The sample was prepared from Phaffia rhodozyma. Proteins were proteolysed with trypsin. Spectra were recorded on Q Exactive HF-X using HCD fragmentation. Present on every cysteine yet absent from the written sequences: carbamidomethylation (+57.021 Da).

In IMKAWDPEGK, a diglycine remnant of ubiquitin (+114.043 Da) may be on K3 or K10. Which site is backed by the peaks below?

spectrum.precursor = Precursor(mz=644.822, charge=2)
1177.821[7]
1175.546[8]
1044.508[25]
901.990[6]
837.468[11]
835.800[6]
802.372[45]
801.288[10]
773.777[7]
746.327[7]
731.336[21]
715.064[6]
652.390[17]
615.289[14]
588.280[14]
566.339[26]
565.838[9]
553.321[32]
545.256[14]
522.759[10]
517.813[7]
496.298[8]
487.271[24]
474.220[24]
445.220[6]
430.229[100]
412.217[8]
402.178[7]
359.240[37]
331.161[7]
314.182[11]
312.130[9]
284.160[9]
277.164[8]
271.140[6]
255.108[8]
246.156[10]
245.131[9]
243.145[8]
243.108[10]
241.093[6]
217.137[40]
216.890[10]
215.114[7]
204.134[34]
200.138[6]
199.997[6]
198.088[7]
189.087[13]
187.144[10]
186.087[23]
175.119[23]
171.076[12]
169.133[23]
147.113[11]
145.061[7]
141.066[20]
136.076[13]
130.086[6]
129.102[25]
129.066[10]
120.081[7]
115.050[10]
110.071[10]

The location is K3: IMK(gg)AWDPEGK. Take y2 at 204.134, y4 at 430.229 and y7 at 802.372: this evidence fits K3 and not K10.

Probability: 0.99
Explained peaks:
m/z 129.102: y1-18
m/z 130.086: y1-17
m/z 147.113: y1
m/z 204.134: y2
m/z 217.137: a2
m/z 245.131: b2
m/z 412.217: y4-18
m/z 430.229: y4
m/z 445.220: internal-MK(gg)A
m/z 487.271: b3
m/z 522.759: y8^2
m/z 545.256: y5
m/z 588.280: y9^2
m/z 615.289: internal-K(gg)AWD
m/z 731.336: y6
m/z 802.372: y7
m/z 1044.508: y8
m/z 1175.546: y9